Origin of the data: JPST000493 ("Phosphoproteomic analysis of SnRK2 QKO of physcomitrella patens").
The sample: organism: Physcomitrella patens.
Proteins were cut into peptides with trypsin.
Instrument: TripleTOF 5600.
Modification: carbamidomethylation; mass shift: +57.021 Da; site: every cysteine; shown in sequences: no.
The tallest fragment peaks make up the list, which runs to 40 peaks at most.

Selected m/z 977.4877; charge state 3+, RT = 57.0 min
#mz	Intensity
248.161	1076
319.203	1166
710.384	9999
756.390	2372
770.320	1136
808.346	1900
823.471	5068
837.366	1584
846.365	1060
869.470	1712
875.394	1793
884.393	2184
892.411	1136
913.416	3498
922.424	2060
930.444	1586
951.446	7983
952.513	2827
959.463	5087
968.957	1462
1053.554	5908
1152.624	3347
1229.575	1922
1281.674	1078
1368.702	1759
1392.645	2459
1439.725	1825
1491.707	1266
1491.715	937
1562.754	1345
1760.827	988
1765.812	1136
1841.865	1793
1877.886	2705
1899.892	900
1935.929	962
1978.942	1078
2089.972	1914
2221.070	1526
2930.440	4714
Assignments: y2 248.161, y3 319.203, y6 710.384, y7 823.471, y8 952.513, y9 1053.554, y10 1152.624, y11 1281.674, y12 1368.702, y13 1439.725, b8 756.390, b9 869.470, b12 1229.575, b13 1392.645, b14 1491.715, b15 1562.754, b18 1877.886, b19 1978.942, b21 2221.070, b17-H2O 1760.827, b20-H2O 2089.972, parent 2930.440
First choice: ALQGESGIIECAYVASEVTELPFFATK - confident
Modifications: only the fixed ones | Formula: C132H204N30O43S | Monoisotopic mass: 2929.4419 Da | Precursor error: -0.2 ppm | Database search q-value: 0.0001 | Neutral mass: 2929.441 Da | Order not shown by the fragments: A1-I8, E10-A12, P22-F24, T26-K27